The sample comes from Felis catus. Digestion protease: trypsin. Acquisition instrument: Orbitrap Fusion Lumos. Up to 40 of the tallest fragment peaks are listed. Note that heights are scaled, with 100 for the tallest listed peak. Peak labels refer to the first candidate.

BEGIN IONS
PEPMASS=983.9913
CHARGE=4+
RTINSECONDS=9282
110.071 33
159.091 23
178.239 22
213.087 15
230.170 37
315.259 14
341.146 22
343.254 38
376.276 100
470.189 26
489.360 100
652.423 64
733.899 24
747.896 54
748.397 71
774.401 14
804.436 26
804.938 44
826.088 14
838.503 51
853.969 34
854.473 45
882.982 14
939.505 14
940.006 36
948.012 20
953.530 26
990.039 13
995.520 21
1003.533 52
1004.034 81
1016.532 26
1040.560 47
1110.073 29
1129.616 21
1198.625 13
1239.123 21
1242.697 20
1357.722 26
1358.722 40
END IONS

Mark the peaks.
- y1, 376.276
- y2, 489.360
- y3, 652.423
- y4, 838.503
- y5, 953.530
- y6, 1040.560
- y8, 1198.625
- b1, 343.254
- b5, 774.401
- b7, 1016.532
- b8, 1129.616
- b9, 1242.697
- b10, 1357.722
- b11++, 747.896
- b12++, 804.436
- b13++, 853.969
- b15++, 939.505
- b16++, 1003.533
- a1, 315.259
- internal-PD, 213.087
- internal-QPD, 341.146
- internal-PDQE, 470.189
- immonium H, 110.071
- immonium W, 159.091
- intact tag, 230.170
- b11++ 13C, 748.397
- b12++ 13C, 804.938
- b13++ 13C, 854.473
- b16++ 13C, 1004.034
- b10 13C, 1358.722

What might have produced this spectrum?
1. (tmt)-LPSC(cam)SLEIIDHIVGNQPDQEMESASDWYLK(tmt): high, 99%

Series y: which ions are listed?
y1, y2, y3, y4, y5, y6 and y8.